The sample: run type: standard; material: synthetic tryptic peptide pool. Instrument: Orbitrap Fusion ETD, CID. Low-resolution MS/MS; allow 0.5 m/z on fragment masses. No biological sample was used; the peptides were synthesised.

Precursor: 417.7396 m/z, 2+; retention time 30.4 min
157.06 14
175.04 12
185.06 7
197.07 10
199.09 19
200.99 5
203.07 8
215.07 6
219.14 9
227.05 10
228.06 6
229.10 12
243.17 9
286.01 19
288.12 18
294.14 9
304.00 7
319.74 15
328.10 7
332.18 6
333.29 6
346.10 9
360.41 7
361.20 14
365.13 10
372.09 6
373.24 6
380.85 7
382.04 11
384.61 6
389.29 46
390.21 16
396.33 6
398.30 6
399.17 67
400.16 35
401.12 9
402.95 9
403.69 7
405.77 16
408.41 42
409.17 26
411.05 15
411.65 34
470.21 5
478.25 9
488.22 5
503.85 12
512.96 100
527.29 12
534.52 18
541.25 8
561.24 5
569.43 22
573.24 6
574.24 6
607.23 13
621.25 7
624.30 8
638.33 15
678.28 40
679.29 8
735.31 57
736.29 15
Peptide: VGAELAFK
Certainty: confident
Competing matches: none
PTMs: none; Elemental formula: C39H63N9O11; Explained intensity: 23%; Cleavages seen: 6 of 7; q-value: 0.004; Residues whose order the peaks leave open: F7-K8
Annotation: y_2+ 294.14 | y_3+ 365.13 | y_4+ 478.25 | y_5+ 607.23 | y_6+ 678.28 | y_7+ 735.31 | b_2+ 157.06 | b_5+ 470.21 | b_6+ 541.25 | p-H2O++ 408.41 | y_6+ isotope 679.29 | y_7+ isotope 736.29